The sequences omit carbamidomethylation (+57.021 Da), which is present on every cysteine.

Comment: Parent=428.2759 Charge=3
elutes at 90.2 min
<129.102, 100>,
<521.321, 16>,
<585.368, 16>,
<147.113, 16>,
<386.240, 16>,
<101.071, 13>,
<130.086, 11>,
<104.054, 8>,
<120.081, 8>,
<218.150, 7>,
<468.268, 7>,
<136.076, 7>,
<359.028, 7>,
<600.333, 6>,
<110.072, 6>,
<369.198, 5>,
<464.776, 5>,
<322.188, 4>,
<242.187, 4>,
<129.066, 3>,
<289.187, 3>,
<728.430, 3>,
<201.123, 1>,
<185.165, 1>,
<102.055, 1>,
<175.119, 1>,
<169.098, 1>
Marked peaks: 147.113 (y1 +K) | 218.150 (y2 +A) | 289.187 (y3 +A) | 386.240 (y4 +P) | 600.333 (y6 +DV) | 728.430 (y7 +K) | 464.776 (y9^2+ +SI) | 521.321 (y10^2+ +L) | 585.368 (y11^2+ +K) | 242.187 (b2 +IK) | 129.102 (y1-H2O) | 130.086 (y1-NH3) | 201.123 (y2-NH3)
Likeliest peptide: IKLSIKDVPAAK [confident]
Monoisotopic mass: 1281.8020 Da
Mass error: +3.0 ppm
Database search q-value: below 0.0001
Taxon: Pseudomonas putida
Observed mass: 1281.806 Da

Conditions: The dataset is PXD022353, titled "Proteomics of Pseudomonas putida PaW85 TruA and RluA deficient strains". This one is from Pseudomonas putida KT2440. The sample: strain: PaW85 (KT2440 isogenic); material: whole cells; genotype: wild type; medium: M9 glucose + casamino acids; time: mid-log phase. Enzyme used for proteolysis: trypsin. Instrument used: LTQ Orbitrap XL.